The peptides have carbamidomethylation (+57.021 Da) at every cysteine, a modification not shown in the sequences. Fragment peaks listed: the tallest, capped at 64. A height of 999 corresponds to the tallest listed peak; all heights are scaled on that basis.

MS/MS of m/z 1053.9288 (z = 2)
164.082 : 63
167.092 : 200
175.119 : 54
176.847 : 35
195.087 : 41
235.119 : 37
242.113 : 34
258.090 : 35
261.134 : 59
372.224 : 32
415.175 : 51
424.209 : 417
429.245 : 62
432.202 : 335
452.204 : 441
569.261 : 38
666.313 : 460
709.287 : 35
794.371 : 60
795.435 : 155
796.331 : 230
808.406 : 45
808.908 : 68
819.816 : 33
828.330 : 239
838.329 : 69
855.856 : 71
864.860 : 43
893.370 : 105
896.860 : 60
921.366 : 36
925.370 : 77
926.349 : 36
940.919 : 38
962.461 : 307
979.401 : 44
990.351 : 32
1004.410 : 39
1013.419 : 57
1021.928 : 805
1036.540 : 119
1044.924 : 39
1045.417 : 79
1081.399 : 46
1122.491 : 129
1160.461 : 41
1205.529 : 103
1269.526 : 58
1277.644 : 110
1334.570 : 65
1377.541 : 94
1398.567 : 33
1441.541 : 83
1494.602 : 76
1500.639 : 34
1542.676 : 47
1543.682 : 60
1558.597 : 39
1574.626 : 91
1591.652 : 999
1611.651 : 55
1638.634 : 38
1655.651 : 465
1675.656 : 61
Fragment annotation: y1+ +R at 175.119; y3+ +PC at 432.202; y4+ +H at 569.261; y5+ +P at 666.313; y6+ +Q at 794.371; y8+ +PA at 962.461; y9+ +C at 1122.491; y10+ +M(ox) at 1269.526; y11+ +E at 1398.567; y12+ +C at 1558.597; y13+ +P at 1655.651; y13++ at 828.330; y14++ +H at 896.860; y15++ +G at 925.370; b4+ at 452.204; b6+ +PC at 709.287; b7+ +E at 838.329; b12+ at 1441.541; b14+ +PH at 1675.656; y3-NH3+ at 415.175; y10-CH4SO+ at 1205.529; y11-CH4SO+ at 1334.570; y12-CH4SO+ at 1494.602; y13-CH4SO+ at 1591.652; y13-NH3+ at 1638.634; y13-CH4SO++ at 796.331; y13-NH3++ at 819.816; y14-CH4SO++ at 864.860; y15-CH4SO++ at 893.370; b8-CH4SO+ at 921.366; b9-CH4SO+ at 1081.399; b12-CH4SO+ at 1377.541; b14-CH4SO+ at 1611.651; a4+ at 424.209; prec-CH4SO++ at 1021.928; prec-H2O++ at 1044.924; prec-NH3++ at 1045.417; int(GH-CO) at 167.092; int(GH) at 195.087; int(HP) at 235.119; int(PC) at 258.090
Suggested sequence: AWGHPCEM(ox)CPAQPHPCR
Match confidence: almost certain
Modified residues: oxidation on M8; Molecular formula: C87H127N29O25S4; Calculated mass: 2105.8441 Da; Error: -0.5 ppm; Intensity explained: 83%; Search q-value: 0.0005; Observed mass: 2105.843 Da

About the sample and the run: Species sampled: Homo sapiens. The proteins were cleaved with trypsin. Instrument: Orbitrap Fusion Lumos (fragmentation by HCD).